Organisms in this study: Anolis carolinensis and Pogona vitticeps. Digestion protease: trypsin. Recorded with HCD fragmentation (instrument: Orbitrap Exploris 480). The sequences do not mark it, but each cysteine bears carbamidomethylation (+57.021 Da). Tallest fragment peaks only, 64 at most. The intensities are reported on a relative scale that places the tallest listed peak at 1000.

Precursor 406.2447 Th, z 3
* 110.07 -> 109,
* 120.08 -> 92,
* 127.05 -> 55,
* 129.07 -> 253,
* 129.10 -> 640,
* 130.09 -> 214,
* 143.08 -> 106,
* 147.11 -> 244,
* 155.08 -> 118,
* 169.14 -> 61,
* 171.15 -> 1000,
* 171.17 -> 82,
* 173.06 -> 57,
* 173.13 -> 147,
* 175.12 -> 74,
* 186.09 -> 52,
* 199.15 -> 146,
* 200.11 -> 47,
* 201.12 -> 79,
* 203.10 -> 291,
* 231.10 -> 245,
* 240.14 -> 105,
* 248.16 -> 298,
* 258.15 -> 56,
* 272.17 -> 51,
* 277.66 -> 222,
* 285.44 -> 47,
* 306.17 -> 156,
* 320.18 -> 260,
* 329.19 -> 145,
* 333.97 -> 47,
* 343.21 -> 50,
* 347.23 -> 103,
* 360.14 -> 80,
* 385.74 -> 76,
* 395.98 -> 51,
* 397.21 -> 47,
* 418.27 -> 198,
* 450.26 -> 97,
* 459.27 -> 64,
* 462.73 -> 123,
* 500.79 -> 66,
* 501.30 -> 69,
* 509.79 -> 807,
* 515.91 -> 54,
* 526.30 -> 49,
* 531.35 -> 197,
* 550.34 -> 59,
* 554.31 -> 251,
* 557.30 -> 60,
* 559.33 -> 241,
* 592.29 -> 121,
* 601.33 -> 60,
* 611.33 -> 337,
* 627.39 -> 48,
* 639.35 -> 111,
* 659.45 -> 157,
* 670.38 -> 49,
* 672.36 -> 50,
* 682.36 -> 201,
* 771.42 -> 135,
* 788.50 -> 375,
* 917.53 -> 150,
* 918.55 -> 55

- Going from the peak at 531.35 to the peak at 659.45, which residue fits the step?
  The spacing of 128.10 matches lysine (K), whose residue mass is 128.09.

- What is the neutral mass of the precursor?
  Mass (neutral) 1215.712 Da, computed as (m/z − 1.00728) × 3.

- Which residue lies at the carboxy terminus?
  K = lysine.

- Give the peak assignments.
  y1 +K 147.11, y2 +T 248.16, y3 +V 347.23, y4 +A 418.27, y5 +I 531.35, y6 +K 659.45, y7 +E 788.50, y8 +E 917.53, y8^2 459.27, y9^2 +T 509.79, y10^2 +V 559.33, b2 +VV 199.15, y1-H2O 129.10, y1-NH3 130.09, y4-NH3^2 201.12, y7-H2O^2 385.74, y8-H2O^2 450.26, y9-H2O^2 500.79, a2 171.15, int. TE-CO 203.10, int. TE 231.10, int. EK-H2O 240.14, int. EK 258.15, int. TEE 360.14

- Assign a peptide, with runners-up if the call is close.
  #1 VVTEEKIAVTK, high

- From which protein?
  Titin (TTN, A0ABM5EUM0, Pogona vitticeps), residues 10727 to 10737.

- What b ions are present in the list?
  b2.

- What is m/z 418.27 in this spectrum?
  What appears at m/z 418.27 is y4, namely the last 4 residues (AVTK), charge 1+.